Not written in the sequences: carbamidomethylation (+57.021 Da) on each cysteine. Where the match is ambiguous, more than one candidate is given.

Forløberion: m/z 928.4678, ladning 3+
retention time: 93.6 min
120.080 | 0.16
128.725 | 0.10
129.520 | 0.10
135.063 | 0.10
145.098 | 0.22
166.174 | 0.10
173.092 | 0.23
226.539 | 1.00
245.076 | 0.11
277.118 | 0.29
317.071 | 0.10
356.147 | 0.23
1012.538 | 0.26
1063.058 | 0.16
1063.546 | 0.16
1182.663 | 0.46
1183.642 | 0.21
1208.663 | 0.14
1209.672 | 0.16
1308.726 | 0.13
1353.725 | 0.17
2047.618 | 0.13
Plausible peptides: {"TAEDLETPEELTFVLDSKTEQFIK": "tentative"}
Precursor neutral mass: 2782.382 Da
Fragment ions:
1208.663: y10
1012.538: y17^2+
1063.058: y18^2+ +T
173.092: b2 +TA
145.098: a2
356.147: internal PEE
120.080: imm. F
1209.672: y10 M+1

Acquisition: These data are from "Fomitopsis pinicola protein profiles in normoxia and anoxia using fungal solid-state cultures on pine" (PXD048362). The sample was sourced from Fomitopsis pinicola. The protease here was trypsin. Run on Orbitrap Exploris 480.